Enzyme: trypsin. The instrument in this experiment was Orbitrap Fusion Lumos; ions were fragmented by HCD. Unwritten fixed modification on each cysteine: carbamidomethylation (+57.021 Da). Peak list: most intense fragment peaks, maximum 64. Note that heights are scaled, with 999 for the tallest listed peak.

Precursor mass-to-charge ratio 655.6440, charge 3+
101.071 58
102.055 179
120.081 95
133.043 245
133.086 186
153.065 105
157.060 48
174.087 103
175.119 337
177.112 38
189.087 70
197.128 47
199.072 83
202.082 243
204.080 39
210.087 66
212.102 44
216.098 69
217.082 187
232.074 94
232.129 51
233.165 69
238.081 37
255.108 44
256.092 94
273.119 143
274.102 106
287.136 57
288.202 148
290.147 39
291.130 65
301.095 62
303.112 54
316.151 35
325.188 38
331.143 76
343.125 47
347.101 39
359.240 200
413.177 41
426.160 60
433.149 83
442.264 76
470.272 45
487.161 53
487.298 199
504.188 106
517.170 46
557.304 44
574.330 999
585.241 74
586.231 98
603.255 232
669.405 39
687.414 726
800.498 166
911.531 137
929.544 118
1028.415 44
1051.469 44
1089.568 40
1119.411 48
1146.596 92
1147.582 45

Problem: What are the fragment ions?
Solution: 175.119 = y1, 288.202 = y2, 359.240 = y3, 487.298 = y4, 574.330 = y5, 687.414 = y6, 800.498 = y7, 929.544 = y8, 1089.568 = y9, 1146.596 = y10, 202.082 = b2, 273.119 = b3, 433.149 = b4, 504.188 = b5, 603.255 = b6, 470.272 = y4-NH3, 557.304 = y5-NH3, 669.405 = y6-H2O, 911.531 = y8-H2O, 255.108 = b3-H2O, 256.092 = b3-NH3, 487.161 = b5-NH3, 585.241 = b6-H2O, 586.231 = b6-NH3, 174.087 = a2, 189.087 = int SE-CO, 199.072 = int SE-H2O, 204.080 = int AC-CO, 216.098 = int SQ, 217.082 = int SE, 232.074 = int AC, 274.102 = int SEG, 287.136 = int SQA, 303.112 = int ACA, 316.151 = int VSE, 331.143 = int CAV, 347.101 = int EGC, 442.264 = int LLSQ, 101.071 = immonium Q, 102.055 = immonium E, 133.043 = immonium C(cam)

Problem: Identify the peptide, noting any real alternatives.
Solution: NSACAVSEGCT(fo)LLSQALR
Conf.: very likely